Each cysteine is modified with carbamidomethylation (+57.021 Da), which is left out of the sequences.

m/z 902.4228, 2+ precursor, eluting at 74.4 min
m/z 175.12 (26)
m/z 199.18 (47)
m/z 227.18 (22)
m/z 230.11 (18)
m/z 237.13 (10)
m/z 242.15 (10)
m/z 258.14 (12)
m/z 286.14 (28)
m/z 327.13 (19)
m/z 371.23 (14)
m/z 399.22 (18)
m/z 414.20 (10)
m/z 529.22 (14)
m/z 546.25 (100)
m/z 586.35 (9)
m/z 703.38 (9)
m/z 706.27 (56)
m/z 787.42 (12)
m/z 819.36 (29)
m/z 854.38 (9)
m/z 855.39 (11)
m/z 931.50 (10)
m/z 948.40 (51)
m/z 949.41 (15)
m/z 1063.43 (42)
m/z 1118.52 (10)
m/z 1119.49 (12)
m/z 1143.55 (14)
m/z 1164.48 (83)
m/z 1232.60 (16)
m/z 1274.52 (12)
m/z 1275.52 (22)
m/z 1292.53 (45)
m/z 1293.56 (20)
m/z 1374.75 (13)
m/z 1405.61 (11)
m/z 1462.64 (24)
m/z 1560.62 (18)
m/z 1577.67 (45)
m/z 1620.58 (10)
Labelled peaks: 175.12 -> y1 | 546.25 -> y4 | 706.27 -> y5 | 819.36 -> y6 | 948.40 -> y7 | 1063.43 -> y8 | 1164.48 -> y9 | 1292.53 -> y10 | 1405.61 -> y11 | 1462.64 -> y12 | 1577.67 -> y13 | 227.18 -> b2 | 399.22 -> b4 | 529.22 -> y4-NH3 | 1274.52 -> y10-H2O | 1275.52 -> y10-NH3 | 199.18 -> a2 | 371.23 -> a4 | 230.11 -> int(QT) | 242.15 -> int(LQ) | 286.14 -> int(LDG) | 414.20 -> int(DGLQ)
Rank 1: ILDGLQTDELCPCNR
Match confidence: firm
Mods: only the fixed ones
Formula: C73H122N22O27S2
Theoretical neutral mass: 1802.8291 Da
From protein: Alkyl hydroperoxide reductase C (ahpC, Q1LLZ7)
Residues the ladder does not order: P12-N14

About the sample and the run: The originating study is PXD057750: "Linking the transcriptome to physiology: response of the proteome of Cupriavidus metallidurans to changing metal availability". In terms of species, the sample is from Cupriavidus metallidurans CH34. Digestion enzyme: trypsin. Acquired on Orbitrap Exploris 480 with HCD.